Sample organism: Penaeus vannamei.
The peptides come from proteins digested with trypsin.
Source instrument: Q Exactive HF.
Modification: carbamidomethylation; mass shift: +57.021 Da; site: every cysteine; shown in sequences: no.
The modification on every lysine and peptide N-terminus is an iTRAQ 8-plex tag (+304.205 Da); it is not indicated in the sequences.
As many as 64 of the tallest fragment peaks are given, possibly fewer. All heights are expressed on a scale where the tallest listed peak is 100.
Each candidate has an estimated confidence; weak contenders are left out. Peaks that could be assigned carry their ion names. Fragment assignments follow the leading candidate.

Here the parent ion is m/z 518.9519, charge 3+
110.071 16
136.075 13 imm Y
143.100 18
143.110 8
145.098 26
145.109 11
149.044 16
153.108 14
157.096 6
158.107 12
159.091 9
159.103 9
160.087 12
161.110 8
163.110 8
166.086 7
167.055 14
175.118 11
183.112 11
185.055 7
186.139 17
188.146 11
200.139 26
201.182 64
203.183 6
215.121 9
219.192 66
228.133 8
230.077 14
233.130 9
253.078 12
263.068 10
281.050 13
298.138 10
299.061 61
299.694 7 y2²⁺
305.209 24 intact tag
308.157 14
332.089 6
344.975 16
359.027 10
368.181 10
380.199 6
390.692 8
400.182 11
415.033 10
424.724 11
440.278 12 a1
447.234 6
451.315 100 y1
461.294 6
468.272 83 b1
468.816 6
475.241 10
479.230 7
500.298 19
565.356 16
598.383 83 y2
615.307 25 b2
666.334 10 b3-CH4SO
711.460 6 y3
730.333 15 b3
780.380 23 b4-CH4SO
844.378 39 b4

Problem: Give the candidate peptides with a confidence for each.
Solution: YM[Oxidation]DNIFK
Match probability: 0.99

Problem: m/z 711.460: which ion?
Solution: The peak at m/z 711.460 is the ion y3, which here means the last 3 residues (IFK), charge 1+.

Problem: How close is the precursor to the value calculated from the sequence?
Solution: The mass error is -2.2 ppm, as the calculated m/z is 518.9531.